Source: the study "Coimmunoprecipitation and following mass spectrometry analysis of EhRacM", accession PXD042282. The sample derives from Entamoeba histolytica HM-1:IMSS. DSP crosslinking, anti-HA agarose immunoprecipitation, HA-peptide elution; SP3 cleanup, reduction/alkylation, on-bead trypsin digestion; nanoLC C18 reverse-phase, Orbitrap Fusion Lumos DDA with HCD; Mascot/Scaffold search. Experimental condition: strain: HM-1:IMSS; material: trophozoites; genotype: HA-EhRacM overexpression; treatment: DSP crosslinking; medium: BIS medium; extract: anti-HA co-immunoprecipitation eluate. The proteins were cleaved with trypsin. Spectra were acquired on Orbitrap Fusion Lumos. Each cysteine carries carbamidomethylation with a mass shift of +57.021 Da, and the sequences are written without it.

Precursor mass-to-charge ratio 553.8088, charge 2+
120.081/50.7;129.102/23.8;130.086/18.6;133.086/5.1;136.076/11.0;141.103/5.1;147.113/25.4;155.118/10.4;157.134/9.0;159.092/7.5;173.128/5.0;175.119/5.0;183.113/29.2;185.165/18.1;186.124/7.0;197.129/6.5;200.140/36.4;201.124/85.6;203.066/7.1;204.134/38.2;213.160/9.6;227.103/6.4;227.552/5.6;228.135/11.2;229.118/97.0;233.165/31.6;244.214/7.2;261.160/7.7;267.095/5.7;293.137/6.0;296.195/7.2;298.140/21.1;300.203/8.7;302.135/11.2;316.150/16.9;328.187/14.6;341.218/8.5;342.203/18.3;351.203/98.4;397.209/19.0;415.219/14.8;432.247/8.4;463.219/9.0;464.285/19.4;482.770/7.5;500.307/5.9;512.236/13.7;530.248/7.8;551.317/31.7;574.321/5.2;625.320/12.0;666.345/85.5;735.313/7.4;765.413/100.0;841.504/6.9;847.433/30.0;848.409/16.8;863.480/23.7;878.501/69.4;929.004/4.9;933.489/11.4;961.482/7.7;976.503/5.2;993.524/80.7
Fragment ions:
120.08 → immonium F
129.10 → y1-H2O+
130.09 → y1-NH3+
147.11 → y1+
185.17 → IV-CO internal
186.12 → y2-H2O+
201.12 → a2+
203.07 → DS internal
204.13 → y2+
213.16 → IV internal
229.12 → b2+
233.17 → IF-CO internal
261.16 → IF internal
298.14 → DSI-H2O internal
302.14 → VDS internal
316.15 → DSI internal
328.19 → DIV internal
342.20 → b3+
351.20 → y3+
415.22 → IVDS internal
463.22 → DSIF internal
464.29 → y4+
551.32 → y5+
625.32 → b6-H2O+
666.35 → y6+
765.41 → y7+
878.50 → y8+
976.50 → y9-NH3+
993.52 → y9+
Rank 1: IDIVDSIFGK (prob. 99%)
Elemental formula: C51H83N11O16
Bonds covered: 9 of 9
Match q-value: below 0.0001
Source protein: Inositol polyphosphate 5-phosphatase, putative (EHI_153490, C4LSE0)
Position in protein: 570-579
Taxon: Entamoeba histolytica